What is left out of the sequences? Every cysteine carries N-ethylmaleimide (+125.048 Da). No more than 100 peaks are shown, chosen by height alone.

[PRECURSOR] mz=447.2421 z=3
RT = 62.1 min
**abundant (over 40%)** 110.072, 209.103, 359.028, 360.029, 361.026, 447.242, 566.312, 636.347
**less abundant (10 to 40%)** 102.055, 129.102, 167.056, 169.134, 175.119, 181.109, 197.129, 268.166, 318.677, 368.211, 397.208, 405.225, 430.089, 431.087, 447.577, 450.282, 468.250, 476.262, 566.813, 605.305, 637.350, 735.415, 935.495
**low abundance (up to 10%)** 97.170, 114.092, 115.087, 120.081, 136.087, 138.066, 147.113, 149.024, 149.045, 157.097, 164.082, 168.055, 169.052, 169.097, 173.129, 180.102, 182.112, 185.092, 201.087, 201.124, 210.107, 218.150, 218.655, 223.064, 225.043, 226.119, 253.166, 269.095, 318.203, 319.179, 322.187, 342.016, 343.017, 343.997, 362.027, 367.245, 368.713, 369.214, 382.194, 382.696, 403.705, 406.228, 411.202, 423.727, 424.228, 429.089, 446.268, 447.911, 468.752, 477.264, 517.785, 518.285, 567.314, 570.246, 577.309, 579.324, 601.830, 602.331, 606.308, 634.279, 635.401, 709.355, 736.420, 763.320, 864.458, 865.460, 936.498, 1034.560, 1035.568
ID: HAPVAEVGEKFR
Confidence in the match: 99%
Modifications: none
Chemical formula: C60H94N18O17
Error: +0.0 ppm
Explained intensity: 64%
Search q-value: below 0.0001
Measured neutral mass: 1338.704 Da
Stretches of unproven order: none
Fragment annotation: 175.12: y1; 322.19: y2; 450.28: y3; 579.32: y4; 636.35: y5; 318.68: y5++; 735.42: y6; 368.21: y6++; 864.46: y7; 935.50: y8; 468.25: y8++; 1034.56: y9; 517.79: y9++; 566.31: y10++; 601.83: y11++; 209.10: b2; 405.23: b4; 476.26: b5; 605.31: b6; 423.73: y7-H2O++; 181.11: a2; 577.31: a6; 447.24: parent+++; 129.10: internal VG-CO; 157.10: internal VG; 169.10: internal AP; 169.13: internal PV-CO; 197.13: internal PV; 201.09: internal AE; 268.17: internal APV; 397.21: internal PVAE; 102.06: immonium E; 110.07: immonium H; 120.08: immonium F; 182.11: a2 13C; 210.11: b2 13C; 319.18: y5++ 13C; 368.71: y6++ 13C; 369.21: y6++ 13C2; 406.23: b4 13C; 424.23: y7-H2O++ 13C; 447.58: parent+++ 13C; 447.91: parent+++ 13C2; 468.75: y8++ 13C; 477.26: b5 13C; 518.29: y9++ 13C; 566.81: y10++ 13C; 567.31: y10++ 13C2; 602.33: y11++ 13C; 606.31: b6 13C; 637.35: y5 13C; 736.42: y6 13C; 865.46: y7 13C; 936.50: y8 13C; 1035.57: y9 13C

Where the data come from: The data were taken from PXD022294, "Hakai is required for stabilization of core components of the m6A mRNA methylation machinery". The analysed material came from Drosophila melanogaster. Experimental condition: strain: S2R+; material: cells; genotype: control knockdown (lacZ dsRNA). Digestion enzyme: trypsin. Mass spectrometer Q Exactive Plus, fragmentation HCD.